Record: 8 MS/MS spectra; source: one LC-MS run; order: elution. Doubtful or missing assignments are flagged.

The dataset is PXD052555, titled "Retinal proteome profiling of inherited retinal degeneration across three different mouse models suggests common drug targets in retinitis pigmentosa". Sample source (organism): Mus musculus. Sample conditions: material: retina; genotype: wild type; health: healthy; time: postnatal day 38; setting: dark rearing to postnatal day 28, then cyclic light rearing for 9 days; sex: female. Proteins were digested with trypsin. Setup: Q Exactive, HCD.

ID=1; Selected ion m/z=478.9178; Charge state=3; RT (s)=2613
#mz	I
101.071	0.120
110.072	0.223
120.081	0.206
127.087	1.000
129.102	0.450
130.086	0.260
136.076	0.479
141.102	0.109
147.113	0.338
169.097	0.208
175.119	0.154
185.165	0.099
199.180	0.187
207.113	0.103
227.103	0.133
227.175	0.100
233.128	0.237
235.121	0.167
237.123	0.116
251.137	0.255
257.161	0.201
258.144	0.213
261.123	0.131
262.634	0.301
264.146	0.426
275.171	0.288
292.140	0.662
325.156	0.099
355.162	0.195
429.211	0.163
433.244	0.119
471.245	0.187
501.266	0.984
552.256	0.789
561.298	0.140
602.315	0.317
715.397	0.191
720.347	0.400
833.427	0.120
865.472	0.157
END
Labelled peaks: {"y1": 147.113, "y2": 275.171, "y4": 501.266, "y4++": 251.137, "y5": 602.315, "y6": 715.397, "b2": 292.140, "b4": 552.256, "b5++": 325.156, "b6": 720.347, "b7": 833.427, "y1-H2O": 129.102, "y1-NH3": 130.086, "y2-H2O": 257.161, "y2-NH3": 258.144, "y8-H2O": 865.472, "y8-H2O++": 433.244, "a1": 127.087, "a2": 264.146, "int(PA-CO)": 141.102, "int(PA)": 169.097, "int(PE)": 227.103, "int(PY-CO)": 233.128, "int(HP)": 235.121, "int(PY)": 261.123, "int(PEQ)": 355.162, "int(PYPA)": 429.211, "Q immonium": 101.071, "H immonium": 110.072, "Y immonium": 136.076}
Proposed sequence: [Carbamidomethyl]-PHPYPALTPEQK [0.60]; or PH[Carbamidomethyl]PYPALTPEQK [0.10]
Same sequence; the site is what is uncertain.

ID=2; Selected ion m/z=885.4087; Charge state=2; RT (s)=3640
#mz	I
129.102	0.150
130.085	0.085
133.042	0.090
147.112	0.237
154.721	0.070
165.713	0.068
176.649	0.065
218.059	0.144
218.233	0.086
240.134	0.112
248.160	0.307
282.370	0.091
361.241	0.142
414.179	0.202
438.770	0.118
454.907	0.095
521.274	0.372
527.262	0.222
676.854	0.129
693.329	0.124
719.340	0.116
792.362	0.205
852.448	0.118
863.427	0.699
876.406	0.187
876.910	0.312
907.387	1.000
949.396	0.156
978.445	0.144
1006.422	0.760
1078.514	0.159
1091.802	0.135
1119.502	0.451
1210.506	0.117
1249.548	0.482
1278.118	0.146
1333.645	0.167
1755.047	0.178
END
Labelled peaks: {"y1": 147.112, "y2": 248.160, "y3": 361.241, "y4": 521.274, "y6": 693.329, "y8": 863.427, "y9": 978.445, "b7": 792.362, "b8": 907.387, "b12": 1249.548, "y1-H2O": 129.102, "y1-NH3": 130.085, "parent-H2O++": 876.406, "C(cam) immonium": 133.042, "parent-H2O++ M+1": 876.910}
Proposed sequence: GSSQREFN[Deamidated]GLGDC[Carbamidomethyl]LTK [0.90]
Monoisotopic mass: 1768.8050 Da

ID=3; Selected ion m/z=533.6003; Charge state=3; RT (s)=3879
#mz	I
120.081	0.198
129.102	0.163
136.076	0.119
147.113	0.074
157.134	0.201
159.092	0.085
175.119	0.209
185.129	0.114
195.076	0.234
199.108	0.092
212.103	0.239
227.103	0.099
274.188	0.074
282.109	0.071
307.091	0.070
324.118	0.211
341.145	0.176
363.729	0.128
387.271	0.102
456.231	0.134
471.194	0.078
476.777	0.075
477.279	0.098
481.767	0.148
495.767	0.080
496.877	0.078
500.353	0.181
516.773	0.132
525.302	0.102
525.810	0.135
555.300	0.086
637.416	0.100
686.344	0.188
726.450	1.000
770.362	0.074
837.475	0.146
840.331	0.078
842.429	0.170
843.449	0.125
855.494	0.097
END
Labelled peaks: {"y1": 175.119, "y3": 456.231, "y4": 555.300, "y5": 686.344, "y7": 842.429, "b2": 185.129, "a2": 157.134, "W immonium": 159.092}
Proposed sequence: LAQSNGWGVMVSH[Carbamidomethyl]R [0.40]

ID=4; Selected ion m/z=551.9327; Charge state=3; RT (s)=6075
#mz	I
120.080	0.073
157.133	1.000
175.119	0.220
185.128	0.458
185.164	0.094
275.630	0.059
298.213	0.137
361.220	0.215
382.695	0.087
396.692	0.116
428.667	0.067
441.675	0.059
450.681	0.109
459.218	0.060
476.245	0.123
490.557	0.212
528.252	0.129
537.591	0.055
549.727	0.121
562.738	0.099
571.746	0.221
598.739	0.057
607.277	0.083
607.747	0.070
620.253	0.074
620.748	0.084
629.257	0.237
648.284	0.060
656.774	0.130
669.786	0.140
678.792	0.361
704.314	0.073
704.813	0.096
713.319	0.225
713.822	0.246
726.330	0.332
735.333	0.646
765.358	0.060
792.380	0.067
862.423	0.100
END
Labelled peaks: {"y1": 175.119, "y3": 361.220, "y4": 476.245, "y7": 765.358, "y11++": 629.257, "y12++": 678.792, "y13++": 735.333, "y13+++": 490.557, "y14+++": 528.252, "b2": 185.128, "b3": 298.213, "b7": 792.380, "y4-NH3": 459.218, "y11-H2O++": 620.253, "y11-NH3++": 620.748, "y12-H2O++": 669.786, "y13-H2O++": 726.330, "a2": 157.133}
Proposed sequence: AILVDLEPGTMDSVR, carrying a calcium ion in place of two protons (+37.947 Da) at an undetermined site [0.90]

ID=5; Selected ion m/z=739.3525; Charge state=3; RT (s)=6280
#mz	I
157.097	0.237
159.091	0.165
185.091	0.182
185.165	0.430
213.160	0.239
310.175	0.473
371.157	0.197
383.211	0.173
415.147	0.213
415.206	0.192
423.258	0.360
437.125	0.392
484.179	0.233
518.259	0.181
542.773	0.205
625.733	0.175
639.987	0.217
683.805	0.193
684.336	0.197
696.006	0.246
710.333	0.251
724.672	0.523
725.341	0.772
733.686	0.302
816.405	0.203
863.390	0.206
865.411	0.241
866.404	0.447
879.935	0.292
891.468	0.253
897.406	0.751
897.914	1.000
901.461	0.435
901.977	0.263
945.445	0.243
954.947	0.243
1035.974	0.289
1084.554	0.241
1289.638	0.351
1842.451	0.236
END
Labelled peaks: {"y2": 310.175, "y3": 423.258, "y9++": 542.773, "y15++": 901.461, "b2": 185.091, "b4": 415.147, "b12++": 683.805, "b16++": 897.406, "b17-NH3++": 945.445, "a2": 157.097, "parent-NH3+++": 733.686, "b16++ M+1": 897.914}
Proposed sequence: SPDDPSRYITPDQLADLYK and a sodium ion in place of a proton (+21.982 Da), position not fixed by the fragments [0.40]

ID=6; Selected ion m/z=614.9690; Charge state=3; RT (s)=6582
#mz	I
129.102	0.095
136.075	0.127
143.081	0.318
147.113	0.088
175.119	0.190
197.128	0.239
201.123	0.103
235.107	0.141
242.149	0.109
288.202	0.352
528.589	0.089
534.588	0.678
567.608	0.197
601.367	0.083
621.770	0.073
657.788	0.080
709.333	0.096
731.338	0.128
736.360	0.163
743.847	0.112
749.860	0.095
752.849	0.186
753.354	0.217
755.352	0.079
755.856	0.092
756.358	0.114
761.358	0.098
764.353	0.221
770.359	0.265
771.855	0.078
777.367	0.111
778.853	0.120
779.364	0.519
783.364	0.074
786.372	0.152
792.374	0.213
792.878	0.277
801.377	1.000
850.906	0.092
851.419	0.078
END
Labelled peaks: {"y1": 175.119, "y2": 288.202, "y5": 601.367, "y13++": 709.333, "y14++": 752.849, "y15++": 801.377, "y15+++": 534.588, "y16++": 850.906, "y16+++": 567.608, "b2": 143.081, "b3": 242.149, "y14-H2O++": 743.847, "y15-H2O++": 792.374, "int(VP)": 197.128, "Y immonium": 136.075, "y14++ M+1": 753.354, "y15-H2O++ M+1": 792.878}
Proposed sequence: AAVPSGASTGIYEALELR and a calcium ion in place of two protons (+37.947 Da), position not fixed by the fragments [0.40]

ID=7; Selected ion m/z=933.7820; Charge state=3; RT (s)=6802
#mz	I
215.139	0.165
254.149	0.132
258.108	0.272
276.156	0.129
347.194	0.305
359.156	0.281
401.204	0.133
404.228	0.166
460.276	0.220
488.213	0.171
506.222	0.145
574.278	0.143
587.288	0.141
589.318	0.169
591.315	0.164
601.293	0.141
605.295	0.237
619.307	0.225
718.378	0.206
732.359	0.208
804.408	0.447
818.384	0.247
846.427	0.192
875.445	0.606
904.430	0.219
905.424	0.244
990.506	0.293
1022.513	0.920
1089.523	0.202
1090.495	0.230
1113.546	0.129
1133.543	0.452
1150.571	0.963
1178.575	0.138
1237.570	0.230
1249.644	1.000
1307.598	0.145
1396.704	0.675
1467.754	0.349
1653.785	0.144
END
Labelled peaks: {"y3": 404.228, "y8": 818.384, "y9": 905.424, "y11": 1090.495, "y12": 1237.570, "y20++": 1113.546, "b9": 990.506, "b13++": 732.359, "b15-H2O++": 846.427}
Proposed sequence: SGPFGQIFRPDNFVFGQSGAGNN[Deamidated]WAK [0.55]; or SGPFGQIFRPDNFVFGQSGAGN[Deamidated]NWAK [0.30]
Same sequence; the site is what is uncertain.

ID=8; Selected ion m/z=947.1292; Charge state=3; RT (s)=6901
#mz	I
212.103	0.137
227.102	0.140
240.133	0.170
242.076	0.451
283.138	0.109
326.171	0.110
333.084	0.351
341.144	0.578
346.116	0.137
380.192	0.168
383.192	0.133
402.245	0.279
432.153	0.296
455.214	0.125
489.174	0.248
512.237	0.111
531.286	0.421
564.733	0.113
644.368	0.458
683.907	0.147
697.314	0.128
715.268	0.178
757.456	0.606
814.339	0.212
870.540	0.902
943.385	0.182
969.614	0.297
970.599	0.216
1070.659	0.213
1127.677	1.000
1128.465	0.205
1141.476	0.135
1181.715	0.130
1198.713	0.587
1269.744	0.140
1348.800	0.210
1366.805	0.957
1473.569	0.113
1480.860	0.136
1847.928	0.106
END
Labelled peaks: {"y3": 402.245, "y4": 531.286, "y5": 644.368, "y6": 757.456, "y7": 870.540, "y8": 969.614, "y9": 1070.659, "y10": 1127.677, "y11": 1198.713, "y12": 1269.744, "y13": 1366.805, "y13++": 683.907, "y14": 1480.860, "b2": 333.084, "b3": 432.153, "b4": 489.174, "b6": 715.268, "b7": 814.339, "b8": 943.385, "b10": 1128.465, "b13": 1473.569, "y13-H2O": 1348.800, "int(NP)": 212.103, "int(PE)": 227.102, "int(PAA)": 240.133, "int(ANP)": 283.138, "int(PEV)": 326.171, "int(NAC[Carbamidomethyl])": 346.116, "int(VGPE)": 383.192, "int(PEVE)": 455.214}
Proposed sequence: [Carbamidomethyl]-DC[Carbamidomethyl]VGPEVENAC[Carbamidomethyl]ANPAAGTVILLENLR [0.85]; or D[Carbamidomethyl]C[Carbamidomethyl]VGPEVENAC[Carbamidomethyl]ANPAAGTVILLENLR [0.05]
Same sequence; the site is what is uncertain.
Monoisotopic mass: 2838.3640 Da